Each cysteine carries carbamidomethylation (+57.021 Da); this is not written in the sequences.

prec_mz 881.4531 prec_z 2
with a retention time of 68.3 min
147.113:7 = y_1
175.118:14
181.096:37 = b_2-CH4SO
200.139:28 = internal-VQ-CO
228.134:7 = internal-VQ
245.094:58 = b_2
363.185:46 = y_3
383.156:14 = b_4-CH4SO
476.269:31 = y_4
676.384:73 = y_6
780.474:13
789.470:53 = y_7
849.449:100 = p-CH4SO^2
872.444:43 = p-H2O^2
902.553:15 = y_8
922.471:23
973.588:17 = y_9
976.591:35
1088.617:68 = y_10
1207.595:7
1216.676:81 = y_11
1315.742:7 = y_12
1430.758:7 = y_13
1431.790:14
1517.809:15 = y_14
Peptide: M[Oxidation]PSDVQDALITVLSEK [99%]
Formula: C75H128N18O28S | Monoisotopic mass: 1760.8866 Da | Explained intensity: 87% | Bond coverage: 12 of 15 | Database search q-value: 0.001 | Measured neutral mass: 1760.892 Da

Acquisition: Proteolytic enzyme: trypsin. The instrument was Q Exactive.